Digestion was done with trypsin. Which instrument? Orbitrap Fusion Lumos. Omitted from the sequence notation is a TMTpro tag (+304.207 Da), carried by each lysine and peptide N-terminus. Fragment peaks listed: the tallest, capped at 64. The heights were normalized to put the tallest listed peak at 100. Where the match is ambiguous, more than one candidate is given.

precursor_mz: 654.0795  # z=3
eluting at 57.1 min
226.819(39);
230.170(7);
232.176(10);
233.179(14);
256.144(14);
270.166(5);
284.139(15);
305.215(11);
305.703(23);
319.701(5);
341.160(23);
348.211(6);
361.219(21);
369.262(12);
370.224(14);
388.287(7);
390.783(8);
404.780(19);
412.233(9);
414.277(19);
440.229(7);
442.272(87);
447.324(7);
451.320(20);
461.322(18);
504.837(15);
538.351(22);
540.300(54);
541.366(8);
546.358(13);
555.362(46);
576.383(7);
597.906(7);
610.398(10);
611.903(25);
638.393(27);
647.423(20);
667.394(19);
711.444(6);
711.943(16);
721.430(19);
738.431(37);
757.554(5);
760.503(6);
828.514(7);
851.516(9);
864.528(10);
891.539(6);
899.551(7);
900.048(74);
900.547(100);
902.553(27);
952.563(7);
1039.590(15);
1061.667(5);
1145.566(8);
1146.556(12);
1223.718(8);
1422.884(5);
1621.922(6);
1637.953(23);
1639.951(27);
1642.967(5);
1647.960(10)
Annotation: b5(2+) at 555.362; y4 at 738.431; b6(2+) at 611.903; y2 at 538.351; b7(2+) at 647.423; y1 at 451.320; b2(2+) at 404.780; y3 at 667.394; b3(2+) at 461.322; b8(2+) at 711.943; y7 at 1039.590; b4(2+) at 504.837; b5-H2O(2+) at 546.358; b1(2+) at 369.262; cleaved tag at 305.215; y5 at 851.516; y9 at 1223.718; y6 at 952.563; b8 at 1422.884
Assignment: KAISTIAESK (confidence 99%)
Modified residues: only the fixed ones
Elemental formula: C69[13C]21H157N15[15N]6O25
Mass error: -1.0 ppm
Backbone bonds with an ion: 9 of 9
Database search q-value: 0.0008
Cleavage: one end was not made by the enzyme
Residues the ladder does not order: none